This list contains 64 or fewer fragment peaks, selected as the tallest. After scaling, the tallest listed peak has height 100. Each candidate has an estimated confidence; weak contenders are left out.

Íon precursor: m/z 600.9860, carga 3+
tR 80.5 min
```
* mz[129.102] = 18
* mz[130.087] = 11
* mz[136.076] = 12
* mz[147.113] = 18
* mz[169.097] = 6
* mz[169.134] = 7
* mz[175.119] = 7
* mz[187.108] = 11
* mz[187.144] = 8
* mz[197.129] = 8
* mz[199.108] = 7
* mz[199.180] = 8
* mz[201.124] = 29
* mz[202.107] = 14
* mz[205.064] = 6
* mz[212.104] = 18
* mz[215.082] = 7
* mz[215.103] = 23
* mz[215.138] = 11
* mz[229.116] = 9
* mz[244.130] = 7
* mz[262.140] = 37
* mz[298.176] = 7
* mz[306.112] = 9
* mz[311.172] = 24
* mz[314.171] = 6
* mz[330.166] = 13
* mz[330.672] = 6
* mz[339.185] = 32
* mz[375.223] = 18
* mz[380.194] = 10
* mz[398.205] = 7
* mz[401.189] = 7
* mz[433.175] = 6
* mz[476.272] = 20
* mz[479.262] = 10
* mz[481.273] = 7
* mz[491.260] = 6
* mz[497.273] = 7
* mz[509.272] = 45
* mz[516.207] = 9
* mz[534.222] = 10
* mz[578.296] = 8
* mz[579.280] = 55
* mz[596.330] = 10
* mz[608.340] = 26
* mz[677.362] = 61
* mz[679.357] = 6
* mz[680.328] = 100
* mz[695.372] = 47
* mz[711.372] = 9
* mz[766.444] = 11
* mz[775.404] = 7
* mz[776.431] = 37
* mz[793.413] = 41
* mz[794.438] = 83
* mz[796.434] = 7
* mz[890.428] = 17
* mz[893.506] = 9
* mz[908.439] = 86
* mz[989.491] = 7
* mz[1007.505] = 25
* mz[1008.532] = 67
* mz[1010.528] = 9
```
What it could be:
* VPTPNVSVVDLTCTLDK, 95%
Modified residues: none; Calculated mass: 1799.9339 Da; Share of listed intensity explained: 85%; Cleavages seen: 14 of 16; From protein: Glyceraldehyde-3-phosphate dehydrogenase (GAP, D7FSU9); Position in protein: 277-293; Protein's organism: Ectocarpus siliculosus; Observed mass: 1799.936 Da
Fragment ions:
129.10 y1-H2O+
130.09 y1-NH3+
147.11 y1+
169.10 VS-H2O internal
169.13 a2+
187.11 VS internal
187.14 LT-CO internal
197.13 b2+
199.11 PT internal
201.12 DL-CO internal
205.06 TC internal
212.10 PN internal
215.10 VD internal
215.14 LT internal
229.12 DL internal
244.13 y2-H2O+
262.14 y2+
298.18 b3+
306.11 TCT internal
311.17 PNV internal
314.17 VVD internal
330.17 DLT internal
375.22 y3+
398.21 PNVS internal
433.18 DLTC internal
476.27 y4+
491.26 b5-H2O+
497.27 PNVSV internal
509.27 b5+
579.28 y5+
608.34 b6+
677.36 b7-H2O+
680.33 y6+
695.37 b7+
766.44 a8+
775.40 y7-H2O+
776.43 b8-H2O+
793.41 y7+
794.44 b8+
890.43 y8-H2O+
893.51 b9+
908.44 y8+
989.49 y9-H2O+
1007.51 y9+
1008.53 b10+

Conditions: Sample: Ectocarpus siliculosus. The sample: strain: Ec32; material: histones from isolated nuclei; extract: acid-extracted histones, SDS-PAGE gel band, protease digest. The proteins had been digested by trypsin. The instrument was Q Exactive HF-X, and the fragmentation method was HCD.